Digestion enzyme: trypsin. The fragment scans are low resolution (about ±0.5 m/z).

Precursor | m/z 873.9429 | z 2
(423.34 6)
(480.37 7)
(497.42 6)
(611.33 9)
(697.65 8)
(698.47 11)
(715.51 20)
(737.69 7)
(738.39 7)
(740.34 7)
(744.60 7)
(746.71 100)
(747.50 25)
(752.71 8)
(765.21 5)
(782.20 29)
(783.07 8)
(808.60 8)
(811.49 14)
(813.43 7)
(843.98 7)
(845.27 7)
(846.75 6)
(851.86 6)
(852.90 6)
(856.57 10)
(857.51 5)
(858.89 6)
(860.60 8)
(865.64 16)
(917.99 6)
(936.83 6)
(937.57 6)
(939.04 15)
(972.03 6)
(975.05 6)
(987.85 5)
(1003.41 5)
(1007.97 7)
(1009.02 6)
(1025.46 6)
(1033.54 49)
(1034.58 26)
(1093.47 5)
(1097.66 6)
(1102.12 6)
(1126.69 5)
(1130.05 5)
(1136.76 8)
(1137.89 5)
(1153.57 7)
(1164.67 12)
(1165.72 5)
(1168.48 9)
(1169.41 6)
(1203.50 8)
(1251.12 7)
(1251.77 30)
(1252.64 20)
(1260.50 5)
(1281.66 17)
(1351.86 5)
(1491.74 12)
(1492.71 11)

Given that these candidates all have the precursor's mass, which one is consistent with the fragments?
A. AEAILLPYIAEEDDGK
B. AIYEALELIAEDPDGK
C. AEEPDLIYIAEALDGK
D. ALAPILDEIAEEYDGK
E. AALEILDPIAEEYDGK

D, peptide ALAPILDEIAEEYDGK.

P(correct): 99%
Ions assigned:
611.33,y5
740.34,y6
811.49,y7
1168.48,y10
1281.66,y11
1491.74,y13
746.71,y13++
782.20,y14++
1136.76,b11
1137.89,b11 isotope
1169.41,y10 isotope
1492.71,y13 isotope